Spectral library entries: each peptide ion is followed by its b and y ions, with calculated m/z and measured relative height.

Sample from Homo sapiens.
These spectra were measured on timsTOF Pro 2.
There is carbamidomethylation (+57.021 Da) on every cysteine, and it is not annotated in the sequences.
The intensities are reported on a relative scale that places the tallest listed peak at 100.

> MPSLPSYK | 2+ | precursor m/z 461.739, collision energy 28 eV
310.176 25 y(2)
316.133 32 b(3)
397.208 7 y(3)
494.261 100 y(4)
607.345 25 y(5)
694.377 25 y(6)
791.430 49 y(7)

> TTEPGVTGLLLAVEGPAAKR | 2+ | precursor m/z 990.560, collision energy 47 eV
332.145 65 b(3)
486.219 23 b(5)
542.341 42 y(5)
585.288 30 b(6)
599.362 44 y(6)
686.336 11 b(7)
728.405 61 y(7)
827.473 100 y(8)
856.441 12 b(9)
898.510 78 y(9)
969.525 23 b(10)
1011.595 41 y(10)
1082.609 13 b(11)
1124.679 22 y(11)
1237.763 30 y(12)
1294.784 24 y(13)
1381.757 21 b(14)
1395.832 39 y(14)
1551.922 25 y(16)
1648.974 23 y(17)

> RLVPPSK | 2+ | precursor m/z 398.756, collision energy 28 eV
234.145 29 y(2)
270.192 4 b(2)
331.198 37 y(3)
369.261 100 b(3)
428.250 20 y(4)
466.314 24 b(4)
563.366 4 b(5)
650.398 8 b(6)

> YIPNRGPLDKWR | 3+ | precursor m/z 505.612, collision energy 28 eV
436.243 95 y(7)++
571.315 100 y(9)++
619.841 83 y(10)++
676.383 34 y(11)++
717.404 34 y(5)
871.478 66 y(7)

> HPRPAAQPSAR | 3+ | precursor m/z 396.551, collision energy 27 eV
246.156 32 y(2)
333.188 32 y(3)
379.706 20 b(7)++
399.217 45 y(8)++
430.241 100 y(4)
477.267 76 y(9)++
525.794 34 y(10)++
559.310 12 b(5)
629.337 51 y(6)
630.347 6 b(6)
700.374 30 y(7)
758.406 12 b(7)
797.426 55 y(8)

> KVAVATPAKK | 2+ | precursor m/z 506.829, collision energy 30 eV
228.171 11 b(2)
275.208 15 y(2)
299.208 17 b(3)
346.245 27 y(3)
398.276 15 b(4)
443.298 100 y(4)
469.313 12 b(5)
544.345 40 y(5)
570.361 17 b(6)
615.382 23 y(6)
714.451 29 y(7)
738.451 3 b(8)
785.488 53 y(8)
866.546 4 b(9)
884.556 6 y(9)

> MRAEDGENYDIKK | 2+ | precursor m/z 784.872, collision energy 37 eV
288.149 14 b(2)
359.186 42 b(3)
388.292 23 y(3)
603.255 29 b(5)
660.277 40 b(6)
666.382 19 y(5)
780.425 27 y(6)
789.320 6 b(7)
903.362 40 b(8)
966.489 33 y(8)
1066.426 40 b(9)
1081.516 19 y(9)
1181.453 100 b(10)
1294.537 31 b(11)
1422.632 6 b(12)